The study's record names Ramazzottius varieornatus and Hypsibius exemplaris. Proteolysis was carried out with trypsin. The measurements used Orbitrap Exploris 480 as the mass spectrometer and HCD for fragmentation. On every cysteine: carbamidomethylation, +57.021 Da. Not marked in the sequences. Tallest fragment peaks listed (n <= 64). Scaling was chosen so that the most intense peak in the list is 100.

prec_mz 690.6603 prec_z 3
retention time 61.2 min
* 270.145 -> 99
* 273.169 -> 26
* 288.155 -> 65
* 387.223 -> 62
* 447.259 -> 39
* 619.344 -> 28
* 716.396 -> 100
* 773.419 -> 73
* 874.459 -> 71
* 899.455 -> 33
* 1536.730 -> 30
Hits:
  SSIVFGNSDDSSTGPTAAQTK	0.90
PTMs: none
From protein: Microtubule-associated protein Jupiter (BV898_18058, A0A9X6NGI7)
Location: 155-175
Protein's organism: Hypsibius exemplaris
Residues whose order the peaks leave open: S1-I3, F5-S12, T16-A17, A18-K21
Labelled peaks:
- y4, 447.259
- y6, 619.344
- y7, 716.396
- y8, 773.419
- y9, 874.459
- b3, 288.155
- b4, 387.223
- b3-H2O, 270.145